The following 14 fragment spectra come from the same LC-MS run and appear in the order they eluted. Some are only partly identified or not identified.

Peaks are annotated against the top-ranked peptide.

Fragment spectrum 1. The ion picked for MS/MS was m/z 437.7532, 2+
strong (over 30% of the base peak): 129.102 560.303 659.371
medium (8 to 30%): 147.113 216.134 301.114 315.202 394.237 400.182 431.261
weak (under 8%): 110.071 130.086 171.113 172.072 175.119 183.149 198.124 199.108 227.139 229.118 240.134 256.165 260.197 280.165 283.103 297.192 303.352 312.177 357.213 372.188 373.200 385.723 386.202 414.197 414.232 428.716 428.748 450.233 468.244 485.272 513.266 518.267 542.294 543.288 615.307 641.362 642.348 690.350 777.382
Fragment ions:
  147.113 y1 +K
  260.197 y2 +I
  560.303 y5 +QGD
  659.371 y6 +V
  394.237 y7++ +K
  216.134 b2 +SK
  315.202 b3 +V
  615.307 b6 +QGD
  129.102 y1-H2O
  130.086 y1-NH3
  357.213 y3-H2O
  414.232 y4-H2O
  542.294 y5-H2O
  641.362 y6-H2O
  642.348 y6-NH3
  385.723 y7-NH3++
  198.124 b2-H2O
  199.108 b2-NH3
  297.192 b3-H2O
  428.748 precursor-H2O++
  229.118 internal-DI
  301.114 internal-QGD
  400.182 internal-VQGD
  414.197 internal-QGDI
Candidates, best first:
  SKVQGDIK (confidence 0.45)
  none of these (confidence 0.55)

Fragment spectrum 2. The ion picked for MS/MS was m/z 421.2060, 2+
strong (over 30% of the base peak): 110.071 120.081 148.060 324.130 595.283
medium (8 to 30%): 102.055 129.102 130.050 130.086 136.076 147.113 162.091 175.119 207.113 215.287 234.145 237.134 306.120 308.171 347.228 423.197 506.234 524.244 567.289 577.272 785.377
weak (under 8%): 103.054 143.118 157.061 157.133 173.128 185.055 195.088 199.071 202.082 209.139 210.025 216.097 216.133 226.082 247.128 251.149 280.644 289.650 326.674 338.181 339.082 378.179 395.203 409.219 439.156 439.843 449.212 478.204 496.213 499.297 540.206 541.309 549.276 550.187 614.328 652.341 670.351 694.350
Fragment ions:
  148.060 y1 +E
  247.128 y2 +V
  324.130 b3 +GEH
  423.197 b4 +V
  524.244 b5 +T
  595.283 b6 +A
  694.350 b7 +V
  130.050 y1-H2O
  306.120 b3-H2O
  506.234 b5-H2O
  577.272 b6-H2O
  395.203 a4
  567.289 a6
  338.181 internal-HVT
  409.219 internal-HVTA
  102.055 imm. E
  110.071 imm. H
Candidates, best first:
  GEHVTAVE (confidence 0.80)
  none of these (confidence 0.20)

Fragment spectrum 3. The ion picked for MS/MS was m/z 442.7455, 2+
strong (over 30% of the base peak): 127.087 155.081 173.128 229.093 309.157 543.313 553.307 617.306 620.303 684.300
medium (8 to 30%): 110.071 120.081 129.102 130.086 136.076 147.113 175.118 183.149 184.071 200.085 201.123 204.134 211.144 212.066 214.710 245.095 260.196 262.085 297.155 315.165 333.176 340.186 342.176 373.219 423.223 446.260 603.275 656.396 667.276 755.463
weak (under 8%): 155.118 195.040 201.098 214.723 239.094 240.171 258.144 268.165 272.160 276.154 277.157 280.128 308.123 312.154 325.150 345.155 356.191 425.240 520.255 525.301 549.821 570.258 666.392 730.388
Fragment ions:
  147.113 y1 +K
  204.134 y2 +G
  333.176 y3 +E
  446.260 y4 +L
  543.313 y5 +P
  272.160 y5++
  656.396 y6 +I
  229.093 b2 +NN
  342.176 b3 +I
  129.102 y1-H2O
  130.086 y1-NH3
  315.165 y3-H2O
  525.301 y5-H2O
  212.066 b2-NH3
  325.150 b3-NH3
  201.098 a2
  340.186 internal-PLE
Candidates, best first:
  NNIPLEGK (confidence 0.95)
Intensity explained: 32%

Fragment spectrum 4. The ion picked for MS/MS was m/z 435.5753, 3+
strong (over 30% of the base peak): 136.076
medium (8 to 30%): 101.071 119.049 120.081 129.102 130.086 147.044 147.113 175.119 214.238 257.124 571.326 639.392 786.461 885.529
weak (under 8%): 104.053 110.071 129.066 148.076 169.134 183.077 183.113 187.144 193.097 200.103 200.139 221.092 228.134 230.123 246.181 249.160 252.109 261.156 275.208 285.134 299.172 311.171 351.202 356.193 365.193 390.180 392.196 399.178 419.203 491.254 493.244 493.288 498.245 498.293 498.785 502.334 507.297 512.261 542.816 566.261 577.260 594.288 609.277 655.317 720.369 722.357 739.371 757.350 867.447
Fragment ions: nothing assigned
Candidates, best first: unknown

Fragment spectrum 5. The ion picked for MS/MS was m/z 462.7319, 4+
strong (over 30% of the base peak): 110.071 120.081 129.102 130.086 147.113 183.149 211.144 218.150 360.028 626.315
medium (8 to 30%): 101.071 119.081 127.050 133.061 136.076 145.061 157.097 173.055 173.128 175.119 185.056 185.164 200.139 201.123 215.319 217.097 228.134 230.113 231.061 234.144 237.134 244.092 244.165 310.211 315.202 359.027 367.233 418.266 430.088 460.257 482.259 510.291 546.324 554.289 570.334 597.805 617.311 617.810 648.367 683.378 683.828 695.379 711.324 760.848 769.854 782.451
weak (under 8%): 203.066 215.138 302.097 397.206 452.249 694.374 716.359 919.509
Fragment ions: nothing assigned
Candidates, best first: unidentified

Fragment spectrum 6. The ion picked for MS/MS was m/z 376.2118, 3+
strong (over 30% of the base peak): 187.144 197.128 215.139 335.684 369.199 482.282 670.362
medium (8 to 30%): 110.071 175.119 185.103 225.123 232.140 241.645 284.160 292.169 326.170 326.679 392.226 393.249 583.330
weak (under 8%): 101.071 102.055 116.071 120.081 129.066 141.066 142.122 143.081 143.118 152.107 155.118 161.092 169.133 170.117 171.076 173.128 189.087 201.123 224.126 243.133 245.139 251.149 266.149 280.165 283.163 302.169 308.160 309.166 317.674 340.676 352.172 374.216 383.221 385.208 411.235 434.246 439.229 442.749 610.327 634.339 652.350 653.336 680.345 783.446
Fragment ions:
  175.119 y1 +R
  670.362 y5
  335.684 y5++
  783.446 y6 +L
  392.226 y6++
  442.749 y7++ +T
  243.133 b2 +EL
  653.336 y5-NH3
  225.123 b2-H2O
  326.170 b3-H2O
  102.055 a1
  215.139 a2
  120.081 imm. F
Candidates, best first:
  ELTLKGYFR (confidence 0.30)
  none of these (confidence 0.70)

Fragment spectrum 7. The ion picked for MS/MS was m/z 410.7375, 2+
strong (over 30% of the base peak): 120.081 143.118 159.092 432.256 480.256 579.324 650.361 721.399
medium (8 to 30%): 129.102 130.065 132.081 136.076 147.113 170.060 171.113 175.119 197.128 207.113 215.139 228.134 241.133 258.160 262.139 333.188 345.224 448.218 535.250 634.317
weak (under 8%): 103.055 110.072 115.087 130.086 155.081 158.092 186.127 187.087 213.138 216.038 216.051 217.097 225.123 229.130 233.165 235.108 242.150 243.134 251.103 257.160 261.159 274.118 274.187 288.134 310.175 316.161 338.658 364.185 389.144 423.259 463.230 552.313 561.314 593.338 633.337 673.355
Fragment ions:
  175.119 y1 +R
  333.188 y3 +SA
  480.256 y4 +F
  593.338 y5 +L
  650.361 y6 +G
  721.399 y7 +A
  171.113 b2 +VA
  228.134 b3 +G
  158.092 y1-NH3
  229.130 y2-NH3
  316.161 y3-NH3
  463.230 y4-NH3
  633.337 y6-NH3
  143.118 a2
  207.113 internal-FS-CO
  217.097 internal-FS-H2O
  233.165 internal-LF-CO
  235.108 internal-FS
  242.150 internal-AGL
  261.159 internal-LF
  120.081 imm. F
Candidates, best first:
  VAGLFSAR (confidence 0.95)
Intensity explained: 50%

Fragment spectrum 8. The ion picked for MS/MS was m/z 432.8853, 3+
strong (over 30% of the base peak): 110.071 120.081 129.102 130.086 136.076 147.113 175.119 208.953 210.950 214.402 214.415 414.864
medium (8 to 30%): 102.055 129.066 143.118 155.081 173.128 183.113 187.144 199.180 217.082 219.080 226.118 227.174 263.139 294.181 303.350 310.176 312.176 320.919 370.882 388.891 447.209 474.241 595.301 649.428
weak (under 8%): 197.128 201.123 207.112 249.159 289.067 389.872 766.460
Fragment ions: nothing assigned
Candidates, best first: none found

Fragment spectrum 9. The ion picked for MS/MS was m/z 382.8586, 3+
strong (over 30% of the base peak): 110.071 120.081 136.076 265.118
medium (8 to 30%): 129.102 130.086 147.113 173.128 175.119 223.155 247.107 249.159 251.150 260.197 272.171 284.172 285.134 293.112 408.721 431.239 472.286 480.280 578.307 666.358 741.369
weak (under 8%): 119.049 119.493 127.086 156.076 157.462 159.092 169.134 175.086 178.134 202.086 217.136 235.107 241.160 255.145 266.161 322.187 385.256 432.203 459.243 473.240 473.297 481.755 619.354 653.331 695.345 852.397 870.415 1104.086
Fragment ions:
  147.113 y1 +K
  284.172 y2 +H
  431.239 y3 +F
  578.307 y4 +F
  741.369 y5 +Y
  870.415 y6 +E
  129.102 y1-H2O
  130.086 y1-NH3
  266.161 y2-H2O
  852.397 y6-H2O
  249.159 a2
  265.118 internal-YE-CO
  285.134 internal-FH
  293.112 internal-YE
  432.203 internal-FFH
  110.071 imm. H
  120.081 imm. F
  136.076 imm. Y
Candidates, best first:
  IYEYFFHK (confidence 0.99)
Intensity explained: 64%

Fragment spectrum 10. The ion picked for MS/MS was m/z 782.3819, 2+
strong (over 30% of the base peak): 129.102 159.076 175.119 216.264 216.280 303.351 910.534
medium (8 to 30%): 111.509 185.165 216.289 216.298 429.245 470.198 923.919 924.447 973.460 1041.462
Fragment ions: nothing assigned
Candidates, best first: none found

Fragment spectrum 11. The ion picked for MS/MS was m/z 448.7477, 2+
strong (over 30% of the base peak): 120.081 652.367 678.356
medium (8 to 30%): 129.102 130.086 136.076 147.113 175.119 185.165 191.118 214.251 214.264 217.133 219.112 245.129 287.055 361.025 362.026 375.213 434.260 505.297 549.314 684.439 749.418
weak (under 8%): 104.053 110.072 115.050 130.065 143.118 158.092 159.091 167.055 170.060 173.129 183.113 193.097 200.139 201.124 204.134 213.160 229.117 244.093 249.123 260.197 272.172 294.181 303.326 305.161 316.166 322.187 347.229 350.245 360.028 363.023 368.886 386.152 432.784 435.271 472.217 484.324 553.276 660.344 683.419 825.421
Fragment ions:
  147.113 y1 +K
  260.197 y2 +L
  347.229 y3 +S
  434.260 y4 +S
  505.297 y5 +A
  652.367 y6 +F
  749.418 y7 +P
  375.213 y7++
  245.129 b2 +FP
  129.102 y1-H2O
  130.086 y1-NH3
  217.133 a2
  173.129 internal-SL-CO
  183.113 internal-SL-H2O
  191.118 internal-FA-CO
  201.124 internal-SL
  219.112 internal-FA
  316.166 internal-PFA
  120.081 imm. F
Candidates, best first:
  FPFASSLK (confidence 0.99)
Intensity explained: 57%

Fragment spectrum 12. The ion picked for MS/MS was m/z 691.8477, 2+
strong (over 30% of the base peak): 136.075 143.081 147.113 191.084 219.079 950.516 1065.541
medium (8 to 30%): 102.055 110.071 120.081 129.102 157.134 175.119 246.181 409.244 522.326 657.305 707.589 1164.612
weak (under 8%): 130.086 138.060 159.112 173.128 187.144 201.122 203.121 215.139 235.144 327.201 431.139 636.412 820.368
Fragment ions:
  147.113 y1 +K
  246.181 y2 +V
  409.244 y3 +Y
  522.326 y4 +L
  950.516 y8
  1065.541 y9 +D
  1164.612 y10 +V
  219.079 b2 +SM
  129.102 y1-H2O
  130.086 y1-NH3
  191.084 a2
  431.139 internal-DGEE
  102.055 imm. E
  136.075 imm. Y
Candidates, best first:
  SMVDGEEILYVK (confidence 0.99)
Intensity explained: 67%

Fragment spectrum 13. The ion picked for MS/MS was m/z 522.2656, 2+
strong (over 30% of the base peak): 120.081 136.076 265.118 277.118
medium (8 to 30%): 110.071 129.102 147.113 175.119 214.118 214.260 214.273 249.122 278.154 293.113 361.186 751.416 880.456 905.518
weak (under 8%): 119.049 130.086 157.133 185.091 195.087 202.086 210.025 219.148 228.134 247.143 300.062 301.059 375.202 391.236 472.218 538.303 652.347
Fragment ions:
  147.113 y1 +K
  278.154 y2 +M
  391.236 y3 +L
  538.303 y4 +F
  652.347 y5 +N
  751.416 y6 +V
  880.456 y7 +E
  293.113 b2 +YE
  129.102 y1-H2O
  130.086 y1-NH3
  265.118 a2
  214.118 internal-VN
  361.186 internal-VNF
  375.202 internal-NFL
  120.081 imm. F
  136.076 imm. Y
Candidates, best first:
  YEVNFLMK (confidence 0.99)
Intensity explained: 56%

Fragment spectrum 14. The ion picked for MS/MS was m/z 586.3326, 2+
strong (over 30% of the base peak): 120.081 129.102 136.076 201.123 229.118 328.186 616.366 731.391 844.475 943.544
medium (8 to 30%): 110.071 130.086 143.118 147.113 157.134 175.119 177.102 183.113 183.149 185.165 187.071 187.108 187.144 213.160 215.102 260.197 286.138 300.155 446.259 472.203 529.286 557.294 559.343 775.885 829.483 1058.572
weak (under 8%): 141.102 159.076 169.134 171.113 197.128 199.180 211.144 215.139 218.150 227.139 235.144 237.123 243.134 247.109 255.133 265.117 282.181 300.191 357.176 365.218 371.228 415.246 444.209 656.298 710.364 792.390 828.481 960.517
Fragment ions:
  147.113 y1 +K
  260.197 y2 +I
  446.259 y4 +DA
  559.343 y5 +I
  616.366 y6 +G
  731.391 y7 +D
  844.475 y8 +L
  943.544 y9 +V
  1058.572 y10 +D
  229.118 b2 +LD
  328.186 b3 +V
  129.102 y1-H2O
  130.086 y1-NH3
  201.123 a2
  300.191 a3
  143.118 internal-GI-CO
  159.076 internal-DA-CO
  171.113 internal-GI
  185.165 internal-VL-CO
  187.071 internal-DA
  187.108 internal-DV-CO
  213.160 internal-VL
  215.102 internal-DV
  286.138 internal-LDG
  300.155 internal-IDA
  357.176 internal-GIDA
Candidates, best first:
  LDVLDGIDAIK (confidence 0.99)
Intensity explained: 68%

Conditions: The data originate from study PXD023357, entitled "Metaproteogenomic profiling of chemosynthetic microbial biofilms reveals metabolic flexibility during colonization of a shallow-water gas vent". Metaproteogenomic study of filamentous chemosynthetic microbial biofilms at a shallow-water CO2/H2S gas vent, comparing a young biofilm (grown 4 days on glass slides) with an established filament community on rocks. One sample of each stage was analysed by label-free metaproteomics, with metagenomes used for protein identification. Experimental condition: organism: microbial mat metagenome (Epsilon- and Gammaproteobacteria); material: filamentous microbial biofilm; setting: shallow-water marine gas vent, about 3 m depth; extract: total protein, Laemmli buffer and urea, in-gel trypsin digest; method: label-free nanoLC-MS/MS, C18, Q Exactive HF, data-dependent acquisition. The sample was digested using trypsin.